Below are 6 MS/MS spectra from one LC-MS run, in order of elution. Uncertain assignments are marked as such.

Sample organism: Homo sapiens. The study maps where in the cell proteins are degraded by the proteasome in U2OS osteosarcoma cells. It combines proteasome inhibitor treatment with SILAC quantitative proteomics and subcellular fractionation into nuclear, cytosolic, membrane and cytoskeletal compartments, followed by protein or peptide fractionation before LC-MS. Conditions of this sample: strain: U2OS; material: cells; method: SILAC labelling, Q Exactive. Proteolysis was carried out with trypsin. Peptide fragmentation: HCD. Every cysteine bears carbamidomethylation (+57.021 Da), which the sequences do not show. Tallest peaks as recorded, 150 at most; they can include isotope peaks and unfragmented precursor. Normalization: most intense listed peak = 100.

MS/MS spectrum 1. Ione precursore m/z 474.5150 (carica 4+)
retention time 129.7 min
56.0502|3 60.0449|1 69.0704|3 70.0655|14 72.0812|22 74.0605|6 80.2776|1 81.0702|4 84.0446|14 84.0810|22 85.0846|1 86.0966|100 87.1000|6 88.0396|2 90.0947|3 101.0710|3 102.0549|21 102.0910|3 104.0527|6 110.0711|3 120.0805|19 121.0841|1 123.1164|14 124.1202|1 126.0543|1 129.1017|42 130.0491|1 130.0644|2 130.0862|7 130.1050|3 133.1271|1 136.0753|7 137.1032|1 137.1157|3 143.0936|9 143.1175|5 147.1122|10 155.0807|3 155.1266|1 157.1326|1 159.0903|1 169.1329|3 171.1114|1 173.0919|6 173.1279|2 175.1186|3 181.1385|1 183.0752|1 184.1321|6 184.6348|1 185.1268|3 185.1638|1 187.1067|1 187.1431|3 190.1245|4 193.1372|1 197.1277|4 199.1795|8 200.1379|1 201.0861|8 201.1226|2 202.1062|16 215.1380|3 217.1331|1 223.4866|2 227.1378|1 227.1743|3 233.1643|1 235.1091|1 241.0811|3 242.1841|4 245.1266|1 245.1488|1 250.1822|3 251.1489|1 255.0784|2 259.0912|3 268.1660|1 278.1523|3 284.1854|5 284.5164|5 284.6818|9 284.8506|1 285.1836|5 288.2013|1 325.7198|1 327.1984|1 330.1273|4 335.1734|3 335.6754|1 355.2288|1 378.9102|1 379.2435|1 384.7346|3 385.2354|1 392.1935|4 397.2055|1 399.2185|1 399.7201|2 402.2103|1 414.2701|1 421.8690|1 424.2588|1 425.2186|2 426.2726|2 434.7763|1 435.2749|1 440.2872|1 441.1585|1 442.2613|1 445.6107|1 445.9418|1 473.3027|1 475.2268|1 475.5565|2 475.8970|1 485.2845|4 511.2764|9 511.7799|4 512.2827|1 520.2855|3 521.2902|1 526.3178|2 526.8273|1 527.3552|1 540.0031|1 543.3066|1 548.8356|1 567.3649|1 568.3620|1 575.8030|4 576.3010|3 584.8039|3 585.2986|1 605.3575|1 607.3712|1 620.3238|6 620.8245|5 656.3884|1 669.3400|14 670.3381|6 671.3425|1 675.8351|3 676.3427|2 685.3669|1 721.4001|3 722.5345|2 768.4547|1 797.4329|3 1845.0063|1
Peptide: IKLTAEAEELKPFFMK (0.99)
Share of listed intensity explained: 56%
Bonds covered: 10 of 15
Marked peaks:
imm(L/I)	86.0966
y1-H2O	129.1017
imm(K-NH3)	84.0810
imm(E)	102.0549
imm(F)	120.0805
imm(E-H2O)	84.0446
y5	669.3400
imm(P)	70.0655
y1	147.1122
y8-H2O^2	511.2764
y1-NH3	130.0862
imm(L/I) M+1	87.1000
y1^2	74.0605
imm(M)	104.0527
y10^2	620.3238
y5 M+1	670.3381
y10^2 M+1	620.8245
b2	242.1841
internal-PFF	392.1935
y8-H2O^2 M+1	511.7799
internal-EAE	330.1273
y9-H2O^2	575.8030
b3-H2O^2	169.1329
y2	278.1523
y9^2	584.8039
y11-H2O^2	675.8351
y8^2	520.2855
y9-H2O^2 M+1	576.3010
y6	797.4329
y5^2	335.1734
y3	425.2186
y11-H2O^2 M+1	676.3427
y5 M+2	671.3425
y8-H2O^2 M+2	512.2827
b6	656.3884
imm(K-NH3) M+1	85.0846
y5^2 M+1	335.6754
b5	527.3552
imm(F) M+1	121.0841
internal-KLTA	414.2701
y6^2	399.2185

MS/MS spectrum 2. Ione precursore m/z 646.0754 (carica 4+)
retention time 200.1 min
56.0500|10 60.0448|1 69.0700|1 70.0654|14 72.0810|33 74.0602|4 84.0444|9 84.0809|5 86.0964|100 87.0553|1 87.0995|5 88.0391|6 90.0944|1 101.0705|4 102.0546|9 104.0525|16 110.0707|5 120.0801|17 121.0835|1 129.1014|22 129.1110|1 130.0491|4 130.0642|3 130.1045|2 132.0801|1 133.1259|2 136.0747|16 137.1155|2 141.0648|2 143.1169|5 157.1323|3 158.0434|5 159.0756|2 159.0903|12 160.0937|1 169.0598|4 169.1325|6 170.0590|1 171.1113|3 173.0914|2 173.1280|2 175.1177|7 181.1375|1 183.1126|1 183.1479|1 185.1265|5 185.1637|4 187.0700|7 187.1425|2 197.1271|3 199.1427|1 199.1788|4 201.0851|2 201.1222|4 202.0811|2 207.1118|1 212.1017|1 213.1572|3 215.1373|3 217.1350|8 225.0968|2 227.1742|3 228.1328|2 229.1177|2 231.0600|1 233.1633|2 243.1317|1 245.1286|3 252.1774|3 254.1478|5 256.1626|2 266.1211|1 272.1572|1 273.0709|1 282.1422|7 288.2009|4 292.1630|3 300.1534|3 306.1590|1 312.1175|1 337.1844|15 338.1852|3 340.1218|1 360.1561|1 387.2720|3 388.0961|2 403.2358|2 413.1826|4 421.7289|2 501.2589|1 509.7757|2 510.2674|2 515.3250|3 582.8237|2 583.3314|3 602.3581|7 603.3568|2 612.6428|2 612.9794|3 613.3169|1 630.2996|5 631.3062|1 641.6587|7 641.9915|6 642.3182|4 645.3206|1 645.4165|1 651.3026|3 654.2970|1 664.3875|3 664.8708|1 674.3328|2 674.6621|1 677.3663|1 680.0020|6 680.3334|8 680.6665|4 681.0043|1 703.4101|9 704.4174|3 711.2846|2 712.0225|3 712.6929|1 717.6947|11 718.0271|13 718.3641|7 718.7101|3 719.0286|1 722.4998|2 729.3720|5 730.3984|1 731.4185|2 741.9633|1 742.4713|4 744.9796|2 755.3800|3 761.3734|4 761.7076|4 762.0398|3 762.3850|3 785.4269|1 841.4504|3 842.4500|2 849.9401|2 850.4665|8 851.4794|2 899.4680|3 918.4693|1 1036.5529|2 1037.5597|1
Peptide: EGLMLDSHEELYKWFTSQVIR (0.99)
Share of listed intensity explained: 67%
Bonds covered: 17 of 20
Marked peaks:
imm(L/I)	86.0964
imm(V)	72.0810
imm(F)	120.0801
imm(M)	104.0525
imm(Y)	136.0747
y17^3 M+1	718.0271
imm(W)	159.0903
y17^3	717.6947
imm(E-H2O)	84.0444
a1	102.0546
y6	703.4101
y7	850.4665
y16^3 M+1	680.3334
internal-LM-CO	217.1350
b3-H2O	282.1422
y17^3 M+2	718.3641
y15^3	641.6587
b2	187.0700
y5	602.3581
y1	175.1177
y16^3	680.0020
y15^3 M+1	641.9915
imm(D)	88.0391
imm(L/I) M+1	87.0995
imm(H)	110.0707
imm(K-NH3)	84.0809
internal-GL-CO	143.1169
internal-LD-CO	201.1222
imm(T)	74.0602
y16^3 M+2	680.6665
y18^3	761.3734
b2-H2O	169.0598
b4-H2O	413.1826
imm(Q)	101.0705
internal-VI-CO	185.1637
y2	288.2009
y18^3 M+1	761.7076
b3	300.1534
y6 M+1	704.4174
internal-EL-CO	215.1373
y14^3 M+1	612.9794
internal-GL	171.1113
y18^3 M+2	762.0398
internal-LM	245.1286
y4	515.3250
internal-YK	292.1630
internal-VI	213.1572
y3	387.2720
y13^2	849.9401
y8	1036.5529
y8-NH3^2	510.2674
y9^2	582.8237
internal-QV	228.1328
y14^3	612.6428
internal-LD	229.1177
a2	159.0756
y8-H2O^2	509.7757
internal-SH	225.0968
y5 M+1	603.3568
a3	272.1572
y8 M+1	1037.5597
internal-DSH	340.1218
y12^2	785.4269
internal-MLD	360.1561
y14^2	918.4693
imm(S)	60.0448
y16^3 M+3	681.0043
imm(R)	129.1110
imm(W) M+1	160.0937
y14^3 M+2	613.3169
imm(F) M+1	121.0835
internal-EL	243.1317

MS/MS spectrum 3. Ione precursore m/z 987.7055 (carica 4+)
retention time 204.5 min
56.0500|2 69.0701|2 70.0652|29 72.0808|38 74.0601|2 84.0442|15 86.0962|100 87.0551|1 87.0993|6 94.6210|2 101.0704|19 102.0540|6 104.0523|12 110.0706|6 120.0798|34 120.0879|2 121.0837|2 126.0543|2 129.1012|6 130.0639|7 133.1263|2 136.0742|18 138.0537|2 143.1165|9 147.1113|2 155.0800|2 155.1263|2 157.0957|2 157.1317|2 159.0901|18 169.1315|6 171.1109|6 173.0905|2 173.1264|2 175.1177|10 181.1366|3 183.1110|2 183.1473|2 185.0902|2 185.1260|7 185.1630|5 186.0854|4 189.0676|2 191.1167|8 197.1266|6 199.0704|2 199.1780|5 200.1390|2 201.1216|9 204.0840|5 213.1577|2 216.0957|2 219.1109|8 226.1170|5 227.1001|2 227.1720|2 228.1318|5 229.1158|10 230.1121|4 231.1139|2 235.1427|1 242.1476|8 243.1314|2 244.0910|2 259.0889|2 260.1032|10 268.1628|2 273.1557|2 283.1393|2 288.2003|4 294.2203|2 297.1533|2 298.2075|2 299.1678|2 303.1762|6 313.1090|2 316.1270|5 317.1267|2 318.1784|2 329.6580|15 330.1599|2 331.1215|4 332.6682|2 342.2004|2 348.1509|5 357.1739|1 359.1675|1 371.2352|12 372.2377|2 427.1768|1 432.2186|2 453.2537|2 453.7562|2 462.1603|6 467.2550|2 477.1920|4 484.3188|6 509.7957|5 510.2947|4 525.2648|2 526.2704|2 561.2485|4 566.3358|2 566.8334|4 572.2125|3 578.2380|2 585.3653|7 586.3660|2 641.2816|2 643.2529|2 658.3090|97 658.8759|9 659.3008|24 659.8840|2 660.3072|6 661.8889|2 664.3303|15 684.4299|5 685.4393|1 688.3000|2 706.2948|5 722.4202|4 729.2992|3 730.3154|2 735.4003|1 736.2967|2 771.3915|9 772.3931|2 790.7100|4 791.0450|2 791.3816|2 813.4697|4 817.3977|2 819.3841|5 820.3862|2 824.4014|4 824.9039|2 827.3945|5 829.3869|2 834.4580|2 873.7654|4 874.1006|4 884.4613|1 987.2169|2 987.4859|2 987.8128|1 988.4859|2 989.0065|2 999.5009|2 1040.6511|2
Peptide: AFEETQIDIPGGGSHGGSTMSLWEVM[Oxidation]QSDLIPEEQR (0.70); else AFEETQIDIPGGGSHGGSTM[Oxidation]SLWEVMQSDLIPEEQR (0.20)
The fragments leave the site open.
Marked peaks, taking the likeliest candidate:
imm(L/I)	86.0962
y5	658.3090
imm(V)	72.0808
imm(F)	120.0798
imm(P)	70.0652
imm(Q)	101.0704
imm(W)	159.0901
y5^2	329.6580
imm(E-H2O)	84.0442
imm(M)	104.0523
internal-ID	229.1158
y1	175.1177
internal-SL	201.1216
y6	771.3915
a2	191.1167
internal-QI	242.1476
b2	219.1109
imm(L/I) M+1	87.0993
y2	303.1762
imm(H)	110.0706
imm(E)	102.0540
internal-LI-CO	199.1780
b7	819.3841
b3	348.1509
b6	706.2948
internal-WE	316.1270
y4	561.2485
internal-QSD	331.1215
b4	477.1920
internal-TQ	230.1121
internal-SL-CO	173.1264
internal-PE	227.1001
y3	432.2186
imm(F) M+1	121.0837
internal-QS	216.0957
a7	791.3816
imm(T)	74.0601
internal-EE	259.0889
internal-IDI	342.2004
y5-NH3	641.2816
y5^2 M+1	330.1599
internal-PG	155.0800
y6 M+1	772.3931
b5	578.2380
b6-H2O	688.3000
internal-QSD-H2O	313.1090
b7 M+1	820.3862
internal-IPG	268.1628
y8	999.5009
internal-SL-H2O	183.1110
internal-LI	227.1720
internal-QID	357.1739
y7	884.4613

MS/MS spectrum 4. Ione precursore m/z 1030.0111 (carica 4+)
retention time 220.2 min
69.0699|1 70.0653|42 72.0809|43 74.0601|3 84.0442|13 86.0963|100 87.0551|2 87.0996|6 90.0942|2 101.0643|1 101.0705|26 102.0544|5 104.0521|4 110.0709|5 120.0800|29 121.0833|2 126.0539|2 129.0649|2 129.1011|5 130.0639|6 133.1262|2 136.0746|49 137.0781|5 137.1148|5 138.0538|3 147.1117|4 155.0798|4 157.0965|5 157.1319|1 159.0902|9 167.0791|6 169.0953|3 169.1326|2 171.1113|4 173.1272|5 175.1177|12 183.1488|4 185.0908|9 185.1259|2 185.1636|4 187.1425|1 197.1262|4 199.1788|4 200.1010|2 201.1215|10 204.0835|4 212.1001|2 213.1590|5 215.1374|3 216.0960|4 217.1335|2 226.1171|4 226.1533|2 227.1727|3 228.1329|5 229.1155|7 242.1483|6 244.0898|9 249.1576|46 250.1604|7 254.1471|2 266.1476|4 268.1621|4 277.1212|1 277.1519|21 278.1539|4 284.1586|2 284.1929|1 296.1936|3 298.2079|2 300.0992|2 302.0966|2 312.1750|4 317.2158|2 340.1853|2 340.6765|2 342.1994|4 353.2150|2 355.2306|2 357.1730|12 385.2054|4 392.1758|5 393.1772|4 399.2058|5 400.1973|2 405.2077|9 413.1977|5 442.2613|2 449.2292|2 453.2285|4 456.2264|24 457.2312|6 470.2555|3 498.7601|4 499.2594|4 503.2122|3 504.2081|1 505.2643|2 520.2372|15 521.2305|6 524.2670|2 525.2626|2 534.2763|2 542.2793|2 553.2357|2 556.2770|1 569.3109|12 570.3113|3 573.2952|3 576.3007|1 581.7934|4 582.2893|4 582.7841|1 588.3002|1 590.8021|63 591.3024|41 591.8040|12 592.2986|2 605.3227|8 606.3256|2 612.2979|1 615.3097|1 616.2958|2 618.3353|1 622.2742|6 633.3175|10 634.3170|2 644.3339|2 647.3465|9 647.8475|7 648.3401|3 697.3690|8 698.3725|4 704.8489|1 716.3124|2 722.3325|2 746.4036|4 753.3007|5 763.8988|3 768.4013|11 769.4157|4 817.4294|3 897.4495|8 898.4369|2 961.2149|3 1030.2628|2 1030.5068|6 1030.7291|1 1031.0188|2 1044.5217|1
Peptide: YLQDLLAWVEENQHRVDGAEWGVDLPSVEAQLGSHR (0.90)
Share of listed intensity explained: 78%
Bonds covered: 19 of 35
Marked peaks:
imm(L/I)	86.0963
y11^2	590.8021
imm(Y)	136.0746
a2	249.1576
imm(V)	72.0809
imm(P)	70.0653
y11^2 M+1	591.3024
imm(Q)	101.0705
y4	456.2264
b2	277.1519
b4	520.2372
imm(E-H2O)	84.0442
y5	569.3109
internal-LQD	357.1730
y11^2 M+2	591.8040
y1	175.1177
y7	768.4013
b5	633.3175
internal-DL-CO	201.1215
internal-QD	244.0898
y12^2	647.3465
b3	405.2077
imm(W)	159.0902
internal-PS	185.0908
y8	897.4495
y6	697.3690
a5	605.3227
internal-DL	229.1155
y12^2 M+1	647.8475
a2 M+1	250.1604
imm(L/I) M+1	87.0996
internal-PS-H2O	167.0791
y4 M+1	457.2312
internal-LQ	242.1483
internal-GV-CO	129.1011
y3	399.2058
internal-DLPS	413.1977
imm(H)	110.0709
internal-GV	157.0965
imm(E)	102.0544
imm(Y) M+1	137.0781
internal-QD-CO	216.0960
b6	746.4036
internal-LL-CO	199.1788
y11-NH3^2	582.2893
internal-PSV-H2O	266.1476
y2	312.1750
b2 M+1	278.1539
y6 M+1	698.3725
y11-H2O^2	581.7934
internal-DLL	342.1994
y9^2	498.7601
y9^2 M+1	499.2594
internal-LG	171.1113
internal-GVDL	385.2054
internal-LQDL	470.2555
b4-NH3	503.2122
y5 M+1	570.3113
internal-LL	227.1727
b7	817.4294
imm(N)	87.0551
b5 M+1	634.3170
internal-PSV	284.1586
internal-LA	185.1259
y8^2	449.2292
internal-LLA	298.2079
y6-H2O^2	340.1853
b5-NH3	616.2958
internal-GA	129.0649
internal-AQ	200.1010
y10^2	542.2793
y6-NH3^2	340.6765
a5 M+1	606.3256
internal-LA-CO	157.1319
internal-PSVEAQ	612.2979
b5-H2O	615.3097
y13^2	704.8489

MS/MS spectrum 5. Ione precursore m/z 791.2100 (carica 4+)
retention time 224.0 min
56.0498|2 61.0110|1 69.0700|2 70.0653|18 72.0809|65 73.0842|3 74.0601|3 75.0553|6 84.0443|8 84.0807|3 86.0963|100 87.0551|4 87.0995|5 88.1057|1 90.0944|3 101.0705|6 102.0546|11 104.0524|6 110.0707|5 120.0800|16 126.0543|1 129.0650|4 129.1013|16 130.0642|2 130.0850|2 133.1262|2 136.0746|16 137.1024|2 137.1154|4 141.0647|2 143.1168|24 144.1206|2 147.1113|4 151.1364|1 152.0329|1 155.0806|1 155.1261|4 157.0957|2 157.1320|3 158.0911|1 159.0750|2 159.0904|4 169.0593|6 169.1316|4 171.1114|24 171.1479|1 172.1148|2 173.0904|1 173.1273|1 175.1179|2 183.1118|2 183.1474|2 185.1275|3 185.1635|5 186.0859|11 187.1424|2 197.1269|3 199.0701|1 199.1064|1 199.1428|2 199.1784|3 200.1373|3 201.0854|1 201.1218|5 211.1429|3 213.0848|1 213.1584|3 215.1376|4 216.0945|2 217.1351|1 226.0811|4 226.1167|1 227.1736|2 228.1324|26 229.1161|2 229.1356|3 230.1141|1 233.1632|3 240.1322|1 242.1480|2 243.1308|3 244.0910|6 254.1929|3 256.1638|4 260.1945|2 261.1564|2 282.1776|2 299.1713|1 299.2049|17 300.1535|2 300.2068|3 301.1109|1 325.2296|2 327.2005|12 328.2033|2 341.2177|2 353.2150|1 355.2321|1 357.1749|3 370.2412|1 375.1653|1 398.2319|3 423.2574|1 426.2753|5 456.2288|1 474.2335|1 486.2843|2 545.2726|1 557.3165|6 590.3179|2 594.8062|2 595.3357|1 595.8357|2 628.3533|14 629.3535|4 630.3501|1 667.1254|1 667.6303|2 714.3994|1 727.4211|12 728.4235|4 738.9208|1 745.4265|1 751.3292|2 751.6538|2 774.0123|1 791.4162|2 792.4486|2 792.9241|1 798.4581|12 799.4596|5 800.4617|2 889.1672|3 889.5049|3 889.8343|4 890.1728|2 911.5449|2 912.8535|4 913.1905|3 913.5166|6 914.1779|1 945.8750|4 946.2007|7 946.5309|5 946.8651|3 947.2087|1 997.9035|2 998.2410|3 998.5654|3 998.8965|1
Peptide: VAGVVAPTLPREDLEKIIAHFLIQQYLK (0.90)
Share of listed intensity explained: 67%
Bonds covered: 10 of 27
Marked peaks:
imm(L/I)	86.0963
imm(V)	72.0809
b3	228.1324
a2	143.1168
b2	171.1114
imm(P)	70.0653
a4	299.2049
y1-H2O	129.1013
imm(Y)	136.0746
imm(F)	120.0800
b4	327.2005
imm(E)	102.0546
imm(E-H2O)	84.0443
imm(Q)	101.0705
b5	426.2753
imm(L/I) M+1	87.0995
internal-DL-CO	201.1218
imm(H)	110.0707
y1	147.1113
y24^3	945.8750
internal-GVV	256.1638
y22^3 M+2	889.8343
internal-TL	215.1376
y23^3	912.8535
internal-AG	129.0650
internal-TL-H2O	197.1269
y22^3	889.1672
y26^3 M+1	998.2410
internal-IA	185.1275
internal-FL-CO	233.1632
b3 M+1	229.1356
y23^3 M+1	913.1905
y22^3 M+1	889.5049
internal-LP	211.1429
a4 M+1	300.2068
internal-IA-CO	157.1320
imm(K-NH3)	84.0807
internal-LE	243.1308
a3	200.1373
imm(V) M+1	73.0842
y1^2	74.0601
internal-II-CO	199.1784
internal-IQ	242.1480
internal-LP-CO	183.1474
y2	260.1945
internal-DL	229.1161
y1-NH3	130.0850
internal-GV	157.0957
b2 M+1	172.1148
a2 M+1	144.1206
internal-II	227.1736
y22^3 M+3	890.1728
internal-FL	261.1564
y26^3	997.9035
b4 M+1	328.2033
internal-TL-CO	187.1424
b12^2	595.8357
internal-VV	199.1428
y3	423.2574
internal-PT	199.1064
internal-LIQ	355.2321
y9^2	595.3357
internal-VV-CO	171.1479

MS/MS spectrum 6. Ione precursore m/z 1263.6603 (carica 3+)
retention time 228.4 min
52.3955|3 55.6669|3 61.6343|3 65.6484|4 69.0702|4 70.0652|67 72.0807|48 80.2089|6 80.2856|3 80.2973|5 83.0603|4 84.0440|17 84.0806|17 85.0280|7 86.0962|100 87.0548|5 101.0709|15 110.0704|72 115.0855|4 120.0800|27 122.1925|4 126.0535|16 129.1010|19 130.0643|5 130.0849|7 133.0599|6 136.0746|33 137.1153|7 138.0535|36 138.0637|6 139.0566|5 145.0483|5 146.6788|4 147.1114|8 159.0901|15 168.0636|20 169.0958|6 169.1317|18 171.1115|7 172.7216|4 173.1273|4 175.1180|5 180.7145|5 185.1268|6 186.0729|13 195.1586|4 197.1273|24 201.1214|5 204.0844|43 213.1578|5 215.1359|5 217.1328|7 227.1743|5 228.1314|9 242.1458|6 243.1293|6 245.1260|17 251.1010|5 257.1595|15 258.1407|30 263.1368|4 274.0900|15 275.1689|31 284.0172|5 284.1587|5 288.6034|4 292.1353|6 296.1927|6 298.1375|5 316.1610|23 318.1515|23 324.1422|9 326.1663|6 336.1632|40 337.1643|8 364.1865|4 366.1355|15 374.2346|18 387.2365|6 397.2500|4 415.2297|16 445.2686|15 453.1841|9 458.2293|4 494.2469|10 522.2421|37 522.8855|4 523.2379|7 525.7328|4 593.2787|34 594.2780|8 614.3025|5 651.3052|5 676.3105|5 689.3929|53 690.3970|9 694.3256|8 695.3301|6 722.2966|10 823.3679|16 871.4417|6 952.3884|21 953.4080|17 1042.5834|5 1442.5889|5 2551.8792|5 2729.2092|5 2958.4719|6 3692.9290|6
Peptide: PTHWATEEPVVPVEPMESMLRPFNLVIPFAVQK (0.90)
Share of listed intensity explained: 64%
Bonds covered: 10 of 32
Marked peaks:
imm(L/I)	86.0962
imm(H)	110.0704
imm(P)	70.0652
y6	689.3929
imm(V)	72.0807
b3	336.1632
b4	522.2421
b5	593.2787
y2	275.1689
y2-NH3	258.1407
imm(F)	120.0800
internal-PV	197.1273
b3-H2O	318.1515
internal-PFA	316.1610
y1-H2O	129.1010
y3	374.2346
internal-PV-CO	169.1317
imm(K-NH3)	84.0806
imm(E-H2O)	84.0440
internal-PF	245.1260
internal-PFAV	415.2297
b7	823.3679
y4	445.2686
imm(W)	159.0901
imm(Q)	101.0709
y2-H2O	257.1595
a4	494.2469
internal-HW	324.1422
y6 M+1	690.3970
internal-NL	228.1314
b5 M+1	594.2780
y1	147.1114
b3 M+1	337.1643
b6	694.3256
y1-NH3	130.0849
a2	171.1115
internal-PF-CO	217.1328
internal-EPV	326.1663
internal-PVV	296.1927
b6 M+1	695.3301
internal-LV	213.1578
b6-H2O	676.3105
imm(N)	87.0548